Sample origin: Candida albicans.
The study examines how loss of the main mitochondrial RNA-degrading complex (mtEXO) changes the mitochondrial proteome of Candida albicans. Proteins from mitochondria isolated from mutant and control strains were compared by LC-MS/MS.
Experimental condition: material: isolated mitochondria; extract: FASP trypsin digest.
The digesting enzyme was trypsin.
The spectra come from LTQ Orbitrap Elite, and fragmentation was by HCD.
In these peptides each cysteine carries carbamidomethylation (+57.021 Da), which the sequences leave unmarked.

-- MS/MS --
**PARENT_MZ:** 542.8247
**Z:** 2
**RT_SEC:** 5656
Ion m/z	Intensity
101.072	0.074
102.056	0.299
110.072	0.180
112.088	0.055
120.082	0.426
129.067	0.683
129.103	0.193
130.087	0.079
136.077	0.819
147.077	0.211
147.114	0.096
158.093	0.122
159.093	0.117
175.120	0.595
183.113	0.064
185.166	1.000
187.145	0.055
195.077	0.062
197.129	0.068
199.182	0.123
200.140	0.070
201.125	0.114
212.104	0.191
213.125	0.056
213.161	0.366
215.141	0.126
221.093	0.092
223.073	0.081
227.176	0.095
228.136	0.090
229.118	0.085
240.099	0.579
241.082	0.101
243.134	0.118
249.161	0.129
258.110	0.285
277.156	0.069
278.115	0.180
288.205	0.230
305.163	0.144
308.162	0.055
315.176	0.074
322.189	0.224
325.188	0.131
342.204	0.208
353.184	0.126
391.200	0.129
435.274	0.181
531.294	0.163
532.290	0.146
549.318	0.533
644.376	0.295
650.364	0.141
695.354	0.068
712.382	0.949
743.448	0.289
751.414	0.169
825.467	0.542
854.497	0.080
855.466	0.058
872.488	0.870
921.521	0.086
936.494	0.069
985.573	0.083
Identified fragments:
102.056 → imm. E
112.088 → imm. R-NH3
158.093 → y1-NH3+
175.120 → y1+
185.166 → a2+
213.161 → b2+
288.205 → y2+
342.204 → b3+
531.294 → y4+
644.376 → y5+
743.448 → y6+
855.466 → y7-NH3+
872.488 → y7+
985.573 → y8+
ID: VIEVLNELR
Chance of being right: 0.99
Error: +5.6 ppm; Bond coverage: 7 of 8; From protein: ATP-dependent permease (ADP1, A0A1D8PT53)
Further peaks fit a co-eluting peptide: EQIYNIFR/2 at m/z 541.79, with b2+ 258.110, y2+ 322.189, y3+ 435.274, y4+ 549.318, y5+ 712.382, y6+ 825.467